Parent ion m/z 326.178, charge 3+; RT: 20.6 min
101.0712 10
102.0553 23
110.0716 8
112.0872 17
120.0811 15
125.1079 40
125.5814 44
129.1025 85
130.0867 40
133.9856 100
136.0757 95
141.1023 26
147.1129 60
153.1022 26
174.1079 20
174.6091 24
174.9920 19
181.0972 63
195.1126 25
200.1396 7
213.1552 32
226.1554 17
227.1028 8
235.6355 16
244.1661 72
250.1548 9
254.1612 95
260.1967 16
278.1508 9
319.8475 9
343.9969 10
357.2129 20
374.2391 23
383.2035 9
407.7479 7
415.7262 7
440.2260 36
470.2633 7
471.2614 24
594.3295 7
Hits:
* RPEGYNLK [99%]
Modifications: none
Calculated mass: 975.5138 Da
Matched intensity: 44%
Observed mass: 975.512 Da
Fragment matches: 147.1129 [y1]; 260.1967 [y2]; 374.2391 [y3]; 594.3295 [y5]; 254.1612 [b2]; 383.2035 [b3]; 440.2260 [b4]; 129.1025 [y1-H2O]; 130.0867 [y1-NH3]; 357.2129 [y3-NH3]; 102.0553 [immonium E]; 112.0872 [immonium R-NH3]; 136.0757 [immonium Y]

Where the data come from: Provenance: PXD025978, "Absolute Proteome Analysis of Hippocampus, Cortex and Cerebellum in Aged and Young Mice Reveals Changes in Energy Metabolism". The sample was obtained from Mus musculus. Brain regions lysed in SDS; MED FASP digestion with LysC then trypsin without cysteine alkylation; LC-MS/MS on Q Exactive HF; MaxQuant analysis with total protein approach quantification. Experimental condition: strain: C57BL/10J; extract: SDS lysate, MED FASP LysC and trypsin digest. The protease used was trypsin. The peptide ions were fragmented by HCD; the mass spectrometer was Q Exactive HF.